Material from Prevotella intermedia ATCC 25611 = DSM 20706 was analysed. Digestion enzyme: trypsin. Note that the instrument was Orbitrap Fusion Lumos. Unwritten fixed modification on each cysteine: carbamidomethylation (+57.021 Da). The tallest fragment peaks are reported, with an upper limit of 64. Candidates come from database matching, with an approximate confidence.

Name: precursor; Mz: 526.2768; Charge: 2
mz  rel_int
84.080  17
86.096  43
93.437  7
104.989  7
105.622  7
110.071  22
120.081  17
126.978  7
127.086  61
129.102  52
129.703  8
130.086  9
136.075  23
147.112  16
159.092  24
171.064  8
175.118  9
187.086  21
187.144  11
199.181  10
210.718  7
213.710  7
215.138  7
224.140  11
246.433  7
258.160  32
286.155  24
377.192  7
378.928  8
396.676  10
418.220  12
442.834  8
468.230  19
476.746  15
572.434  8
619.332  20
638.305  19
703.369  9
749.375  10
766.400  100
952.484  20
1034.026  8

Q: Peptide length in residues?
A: Residues: 7.

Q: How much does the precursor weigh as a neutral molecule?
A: The m/z less the proton mass (1.00728), all multiplied by 2, is 1050.539 Da.

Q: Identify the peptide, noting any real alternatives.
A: VWFNRW(ox)K
P(correct): 90%

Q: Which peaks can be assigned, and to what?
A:
766.400,y5
129.102,y1-H2O
258.160,a2
286.155,b2
159.092,immonium W
952.484,y6
619.332,y4
468.230,y6-NH3 2+
120.081,immonium F
84.080,immonium K-NH3
147.112,y1
476.746,y6 2+
418.220,internal FNR
749.375,y5-NH3
703.369,b5
130.086,y1-NH3

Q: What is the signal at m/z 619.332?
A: The annotation at m/z 619.332 is y4, which stands for the last 4 residues (NRWK), charge 1+.

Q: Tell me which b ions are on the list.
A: b2 and b5.

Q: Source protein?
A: Succinate dehydrogenase cytochrome b subunit (CLI71_01735, A0A0H5AYU7), residues 189 to 195; number of other genes with the same peptide: 4.